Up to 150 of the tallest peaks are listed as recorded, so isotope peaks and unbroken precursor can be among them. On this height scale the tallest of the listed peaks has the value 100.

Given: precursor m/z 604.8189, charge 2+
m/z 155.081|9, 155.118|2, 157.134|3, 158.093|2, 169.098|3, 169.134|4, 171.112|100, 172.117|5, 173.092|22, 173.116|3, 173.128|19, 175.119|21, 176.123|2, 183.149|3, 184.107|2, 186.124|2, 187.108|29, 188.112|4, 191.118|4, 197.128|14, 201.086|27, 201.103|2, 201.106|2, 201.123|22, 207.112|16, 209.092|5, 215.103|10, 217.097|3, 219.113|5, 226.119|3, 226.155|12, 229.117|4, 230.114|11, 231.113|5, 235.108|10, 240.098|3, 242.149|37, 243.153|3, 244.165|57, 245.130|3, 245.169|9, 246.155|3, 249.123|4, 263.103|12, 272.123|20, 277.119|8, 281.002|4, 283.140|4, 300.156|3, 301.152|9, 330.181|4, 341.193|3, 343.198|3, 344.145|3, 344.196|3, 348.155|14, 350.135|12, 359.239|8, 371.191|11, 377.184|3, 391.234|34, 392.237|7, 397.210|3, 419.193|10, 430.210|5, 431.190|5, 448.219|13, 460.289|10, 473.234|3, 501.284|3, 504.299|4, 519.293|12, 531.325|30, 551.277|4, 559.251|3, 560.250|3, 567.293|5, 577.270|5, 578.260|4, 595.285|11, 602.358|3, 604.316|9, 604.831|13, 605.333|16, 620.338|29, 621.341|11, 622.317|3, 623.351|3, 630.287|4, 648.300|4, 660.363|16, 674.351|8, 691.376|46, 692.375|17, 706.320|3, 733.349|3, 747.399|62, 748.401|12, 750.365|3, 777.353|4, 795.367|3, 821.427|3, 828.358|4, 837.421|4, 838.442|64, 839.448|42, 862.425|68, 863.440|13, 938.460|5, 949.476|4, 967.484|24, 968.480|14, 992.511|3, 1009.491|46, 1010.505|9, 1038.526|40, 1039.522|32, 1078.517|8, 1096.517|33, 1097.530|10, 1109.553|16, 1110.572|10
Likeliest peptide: VAAEFATQFPK (prob. 0.99)
Calculated mass: 1207.6237 Da
Error: -0.4 ppm
Cleavages seen: 9 of 10
Protein's organism: Pseudomonas aeruginosa
Precursor neutral mass: 1207.623 Da
Peak identities: 244.165: y2, 391.234: y3, 519.293: y4, 620.338: y5, 691.376: y6, 838.442: y7, 967.484: y8, 1038.526: y9, 1109.553: y10, 171.112: b2, 242.149: b3, 371.191: b4, 226.155: y2-H2O, 501.284: y4-H2O, 674.351: y6-NH3, 949.476: y8-H2O, 343.198: a4, 272.123: AAE internal, 283.140: ATQ-H2O internal, 301.152: ATQ internal, 348.155: AEF internal, 419.193: AAEF internal, 448.219: FATQ internal, 172.117: b2 13C, 243.153: b3 13C, 245.169: y2 13C, 392.237: y3 13C, 621.341: y5 13C, 692.375: y6 13C, 839.448: y7 13C, 968.480: y8 13C, 1039.522: y9 13C

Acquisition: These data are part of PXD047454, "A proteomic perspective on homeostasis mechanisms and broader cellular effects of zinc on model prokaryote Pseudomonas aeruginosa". The sample under study is from Pseudomonas aeruginosa PAO1. Sample details: material: cells; medium: M9 minimal medium; time: 16 h (mid-log phase). The sample was digested using trypsin. Acquisition was done on Q Exactive.